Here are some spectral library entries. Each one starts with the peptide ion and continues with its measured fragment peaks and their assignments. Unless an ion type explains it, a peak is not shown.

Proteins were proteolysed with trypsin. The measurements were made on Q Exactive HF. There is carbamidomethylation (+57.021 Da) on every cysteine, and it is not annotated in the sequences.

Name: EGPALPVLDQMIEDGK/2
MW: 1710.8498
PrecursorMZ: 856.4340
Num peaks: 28
129.103 114 y1-H2O
130.087 41 y1-NH3
147.113 71 y1
186.123 56 y2-H2O
187.072 42 b2
187.107 61 y2-NH3
226.119 101 internal GPA
266.114 294 b3-H2O
282.182 64 internal PAL
284.125 78 b3
327.167 96 a4
337.151 314 b4-H2O
339.204 44 internal GPAL
355.162 203 b4
425.239 50 internal PVLD
440.251 200 a5
448.204 84 y4
450.234 72 b5-H2O
468.245 187 b5
553.302 50 internal PVLDQ
561.286 72 y5
622.811 58 y11 2+
684.338 106 internal PVLDQM
692.328 65 y6
820.390 78 y7
1048.505 87 y9
1244.622 999 y11
1357.713 66 y12
Estimated confidence: high, 99%

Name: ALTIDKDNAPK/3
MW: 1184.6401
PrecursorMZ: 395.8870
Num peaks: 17
84.081 287 immonium K-NH3
86.097 999 immonium L/I
87.056 37 immonium N
129.102 527 y1-H2O
130.087 130 y1-NH3
147.113 207 y1
157.134 836 a2
185.128 205 b2
226.154 59 y2-H2O
244.166 230 y2
394.203 161 y7 2+
429.245 72 y4
450.742 109 y8 2+
501.267 252 y9 2+
548.805 30 y10-H2O 2+
672.369 94 y6
787.393 347 y7
Estimated confidence: high, 99%

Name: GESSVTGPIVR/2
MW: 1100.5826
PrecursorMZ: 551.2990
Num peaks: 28
86.097 29 immonium L/I
102.055 31 immonium E
147.077 13 internal SS-CO
157.061 17 internal SS-H2O
157.108 36 y1-H2O
159.076 205 a2
159.112 37 internal SV-CO
175.071 46 internal SS
175.119 92 y1
187.071 371 b2
187.107 33 internal SV
201.123 14 internal VT
256.093 65 b3-H2O
256.129 108 internal TGP
274.103 79 b3
274.137 18 internal SSV
274.186 15 y2
343.124 70 b4-H2O
361.135 15 b4
375.189 16 internal SSVT
405.743 14 y8-H2O 2+
442.191 33 b5-H2O
484.325 122 y4
541.345 408 y5
642.393 999 y6
741.461 215 y7
828.494 175 y8
915.520 181 y9
Estimated confidence: high, 99%